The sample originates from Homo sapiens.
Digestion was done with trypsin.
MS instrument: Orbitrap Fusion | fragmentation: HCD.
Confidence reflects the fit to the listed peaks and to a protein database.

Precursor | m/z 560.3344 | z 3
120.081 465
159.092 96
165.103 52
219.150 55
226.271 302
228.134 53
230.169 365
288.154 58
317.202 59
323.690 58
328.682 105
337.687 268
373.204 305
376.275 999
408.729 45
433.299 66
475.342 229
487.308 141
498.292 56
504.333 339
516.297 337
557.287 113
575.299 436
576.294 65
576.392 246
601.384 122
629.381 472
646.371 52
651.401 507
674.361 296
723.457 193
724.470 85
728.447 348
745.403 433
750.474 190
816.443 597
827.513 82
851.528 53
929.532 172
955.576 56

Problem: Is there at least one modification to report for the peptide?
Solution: Yes - a TMT 6/10/11-plex tag on the N-terminus and a TMT 6/10/11-plex tag on K12.

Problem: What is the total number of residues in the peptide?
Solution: 12 residues.

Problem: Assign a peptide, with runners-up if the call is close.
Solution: [TMT6plex]-SGNSVAALVFQK[TMT6plex]
Assignment confidence: 0.99

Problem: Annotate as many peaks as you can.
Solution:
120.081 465 Imm-F
159.092 96 unknown
165.103 52 unknown
219.150 55 unknown
226.271 302 unknown
228.134 53 unknown
230.169 365 cleaved tag
288.154 58 unknown
317.202 59 b1
323.690 58 unknown
328.682 105 unknown
337.687 268 unknown
373.204 305 unknown
376.275 999 y1
408.729 45 unknown
433.299 66 unknown
475.342 229 unknown
487.308 141 y2-NH3
498.292 56 unknown
504.333 339 y2
516.297 337 unknown
557.287 113 b4-H2O
575.299 436 b4
576.294 65 unknown
576.392 246 unknown
601.384 122 unknown
629.381 472 unknown
646.371 52 a5
651.401 507 y3
674.361 296 b5
723.457 193 unknown
724.470 85 unknown
728.447 348 unknown
745.403 433 b6
750.474 190 y4
816.443 597 b7
827.513 82 unknown
851.528 53 unknown
929.532 172 b8
955.576 56 unknown

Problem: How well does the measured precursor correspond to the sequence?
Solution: theoretical_mz=560.3346; error=-0.3 ppm.

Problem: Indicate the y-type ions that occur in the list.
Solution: y1, y2, y3 and y4.

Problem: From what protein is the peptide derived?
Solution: EEF1A lysine methyltransferase 2 (EEF1AKMT2, Q5JPI9), residues 224 to 235.

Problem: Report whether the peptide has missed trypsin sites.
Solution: Missed cleavages: none.